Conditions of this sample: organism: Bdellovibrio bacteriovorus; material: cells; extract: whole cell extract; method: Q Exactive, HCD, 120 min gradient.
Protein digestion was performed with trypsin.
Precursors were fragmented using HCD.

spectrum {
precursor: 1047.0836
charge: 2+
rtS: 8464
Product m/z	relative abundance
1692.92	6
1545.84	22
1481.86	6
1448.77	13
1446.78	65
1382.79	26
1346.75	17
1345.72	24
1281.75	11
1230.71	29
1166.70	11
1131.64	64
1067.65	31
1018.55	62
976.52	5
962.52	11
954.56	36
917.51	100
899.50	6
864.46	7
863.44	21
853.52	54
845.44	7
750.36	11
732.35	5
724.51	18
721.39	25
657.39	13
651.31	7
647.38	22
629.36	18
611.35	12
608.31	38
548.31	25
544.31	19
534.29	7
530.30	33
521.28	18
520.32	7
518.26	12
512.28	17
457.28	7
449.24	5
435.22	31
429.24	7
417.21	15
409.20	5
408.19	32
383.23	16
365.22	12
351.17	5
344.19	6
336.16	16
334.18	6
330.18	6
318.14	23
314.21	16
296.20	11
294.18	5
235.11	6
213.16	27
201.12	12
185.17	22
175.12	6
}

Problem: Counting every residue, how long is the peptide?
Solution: It has 20 residues.

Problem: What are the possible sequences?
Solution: {"IVTSFVTDVLTPVLSLGM[Oxidation]GK": 0.99}

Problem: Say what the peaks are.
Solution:
y3 351.17
y4 408.19
y5 521.28
y6 608.31
y7 721.39
y9 917.51
y10 1018.55
y11 1131.64
y12 1230.71
y13 1345.72
y14 1446.78
y15 1545.84
y16 1692.92
b2 213.16
b3 314.21
b5 548.31
b6 647.38
b8 863.44
b9 962.52
y4-CH4SO 344.19
y5-CH4SO 457.28
y6-CH4SO 544.31
y7-CH4SO 657.39
y9-CH4SO 853.52
y9-H2O 899.50
y10-CH4SO 954.56
y11-CH4SO 1067.65
y13-CH4SO 1281.75
y14-CH4SO 1382.79
y15-CH4SO 1481.86
b3-H2O 296.20
b4-H2O 383.23
b5-H2O 530.30
b6-H2O 629.36
b8-H2O 845.44
a2 185.17
a5 520.32
int VT 201.12
int SF 235.11
int TSF-H2O 318.14
int SFV 334.18
int TSF 336.16
int VTSF 435.22

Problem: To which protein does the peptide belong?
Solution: Large-conductance mechanosensitive channel (mscL, Q6MRC6, Bdellovibrio bacteriovorus), residues 30 to 49.